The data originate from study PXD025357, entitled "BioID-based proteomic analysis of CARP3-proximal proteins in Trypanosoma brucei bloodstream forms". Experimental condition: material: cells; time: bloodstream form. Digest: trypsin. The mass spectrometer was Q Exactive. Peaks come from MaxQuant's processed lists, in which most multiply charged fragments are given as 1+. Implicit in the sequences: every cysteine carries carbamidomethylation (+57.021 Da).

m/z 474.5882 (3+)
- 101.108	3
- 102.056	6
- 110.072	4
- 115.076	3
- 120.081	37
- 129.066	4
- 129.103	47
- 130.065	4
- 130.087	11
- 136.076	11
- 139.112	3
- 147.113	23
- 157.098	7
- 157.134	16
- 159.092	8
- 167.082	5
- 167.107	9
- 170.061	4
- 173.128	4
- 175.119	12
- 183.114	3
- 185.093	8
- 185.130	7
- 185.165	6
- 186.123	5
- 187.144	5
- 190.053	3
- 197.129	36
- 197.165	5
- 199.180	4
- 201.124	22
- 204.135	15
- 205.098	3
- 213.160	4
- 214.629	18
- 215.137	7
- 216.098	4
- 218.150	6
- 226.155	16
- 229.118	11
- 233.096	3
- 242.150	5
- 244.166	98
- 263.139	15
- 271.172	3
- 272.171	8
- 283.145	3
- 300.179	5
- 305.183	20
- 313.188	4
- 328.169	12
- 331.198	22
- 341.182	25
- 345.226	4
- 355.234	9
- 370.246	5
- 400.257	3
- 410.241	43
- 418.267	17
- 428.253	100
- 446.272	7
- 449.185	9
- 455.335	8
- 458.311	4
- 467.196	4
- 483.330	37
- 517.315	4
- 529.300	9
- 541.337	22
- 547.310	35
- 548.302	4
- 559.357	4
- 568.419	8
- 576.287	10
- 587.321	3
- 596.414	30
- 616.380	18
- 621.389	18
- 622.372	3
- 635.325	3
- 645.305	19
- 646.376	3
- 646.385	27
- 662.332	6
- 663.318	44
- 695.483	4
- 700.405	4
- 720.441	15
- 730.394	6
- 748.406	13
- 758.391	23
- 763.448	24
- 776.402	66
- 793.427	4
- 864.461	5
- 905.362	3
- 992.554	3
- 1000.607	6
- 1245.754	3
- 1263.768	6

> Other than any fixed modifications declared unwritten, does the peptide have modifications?
No, none.

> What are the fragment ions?
immonium K at 101.108, immonium E at 102.056, immonium F at 120.081, y1-H2O at 129.103, y1-NH3 at 130.087, y1 at 147.113, immonium W at 159.092, y2-NH3 at 201.124, b2 at 216.098, y2 at 218.150, y4 at 517.315, a7 at 748.406, b7-H2O at 758.391, b7 at 776.402, y6 at 793.427, y7 at 864.461, y8 at 992.554

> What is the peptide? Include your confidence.
TNVDKAFEWLAK
Estimated confidence: good